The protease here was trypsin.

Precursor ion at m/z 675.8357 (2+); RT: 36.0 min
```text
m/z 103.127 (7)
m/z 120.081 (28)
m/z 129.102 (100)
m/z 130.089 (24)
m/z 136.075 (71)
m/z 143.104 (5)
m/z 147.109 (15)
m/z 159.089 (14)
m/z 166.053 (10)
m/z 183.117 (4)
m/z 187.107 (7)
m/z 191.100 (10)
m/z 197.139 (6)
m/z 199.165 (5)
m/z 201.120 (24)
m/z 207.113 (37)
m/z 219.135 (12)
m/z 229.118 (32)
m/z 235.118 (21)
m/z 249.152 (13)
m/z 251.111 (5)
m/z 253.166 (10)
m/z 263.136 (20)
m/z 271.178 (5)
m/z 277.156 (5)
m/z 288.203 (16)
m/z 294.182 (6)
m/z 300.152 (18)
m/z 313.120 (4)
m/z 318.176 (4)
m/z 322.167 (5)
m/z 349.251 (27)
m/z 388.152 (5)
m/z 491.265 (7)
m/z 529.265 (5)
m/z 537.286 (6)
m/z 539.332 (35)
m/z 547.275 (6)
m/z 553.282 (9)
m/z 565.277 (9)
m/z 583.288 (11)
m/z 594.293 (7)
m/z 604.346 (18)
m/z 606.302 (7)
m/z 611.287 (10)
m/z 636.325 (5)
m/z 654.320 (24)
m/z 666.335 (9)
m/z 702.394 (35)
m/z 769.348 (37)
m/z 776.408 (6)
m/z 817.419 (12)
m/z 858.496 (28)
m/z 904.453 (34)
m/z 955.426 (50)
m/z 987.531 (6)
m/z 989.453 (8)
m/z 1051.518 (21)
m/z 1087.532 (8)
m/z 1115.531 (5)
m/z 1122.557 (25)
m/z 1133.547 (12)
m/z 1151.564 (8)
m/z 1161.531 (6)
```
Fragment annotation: {"539.33": "y5+", "702.39": "y6+", "817.42": "y7+", "904.45": "y8+", "1051.52": "y9+", "1122.56": "y10+", "229.12": "b2+", "300.15": "b3+", "201.12": "a2+", "120.08": "Imm-F", "136.08": "Imm-Y"}
Interpretation: VEAFSDYPPLGR [very high]
Modifications: none | Mass error: -3.5 ppm | Bond coverage: 6 of 11 | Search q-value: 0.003 | Neutral mass: 1349.657 Da | Cleavage: one end was not made by the enzyme | Residues whose order the peaks leave open: V1-E2, P8-R12